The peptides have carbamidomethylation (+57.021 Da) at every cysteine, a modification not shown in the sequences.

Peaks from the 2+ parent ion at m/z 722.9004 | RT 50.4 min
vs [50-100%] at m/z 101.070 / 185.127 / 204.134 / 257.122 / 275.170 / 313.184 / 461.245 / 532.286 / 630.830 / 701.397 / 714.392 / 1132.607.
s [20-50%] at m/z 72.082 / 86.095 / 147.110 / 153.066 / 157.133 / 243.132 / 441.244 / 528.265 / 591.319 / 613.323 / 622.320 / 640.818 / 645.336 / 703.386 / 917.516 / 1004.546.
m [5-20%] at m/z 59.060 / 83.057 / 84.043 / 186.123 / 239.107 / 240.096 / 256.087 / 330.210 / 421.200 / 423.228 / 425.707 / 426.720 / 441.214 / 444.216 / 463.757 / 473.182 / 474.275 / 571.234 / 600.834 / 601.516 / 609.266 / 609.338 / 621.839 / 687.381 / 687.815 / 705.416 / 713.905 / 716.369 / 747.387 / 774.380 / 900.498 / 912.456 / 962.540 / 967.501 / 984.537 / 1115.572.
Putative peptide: ALQQSTLK[+43.0058]AWAGK
How sure: 90%
Other contenders: none
Formula: C64H105N19O19; Calculated monoisotopic mass: 1443.7834 Da; Matched intensity: 57%; Neutral mass: 1443.786 Da
Peak labels: immonium Q-NH3 at 84.043 | immonium L/I at 86.095 | immonium Q at 101.070 | y1 at 147.110 | a2 at 157.133 | b2 at 185.127 | y2-H2O at 186.123 | y2 at 204.134 | int. QQ at 257.122 | y3 at 275.170 | b3 at 313.184 | b4-H2O at 423.228 | b4 at 441.244 | y4 at 461.245 | y5 at 532.286 | y11-NH3^2+ at 622.320 | y11^2+ at 630.830 | y12^2+ at 687.381 | y6 at 703.386 | y8-NH3 at 900.498 | y8 at 917.516 | b9 at 984.537 | y9 at 1004.546 | y10-NH3 at 1115.572 | y10 at 1132.607

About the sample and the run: The origin of the sample is Morus alba. Conditions of this sample: material: suspension culture cells; extract: total protein, phenol extraction, tryptic digest. Digested with trypsin. Instrument: 6550 iFunnel Q-TOF LC/MS; fragmentation: CID.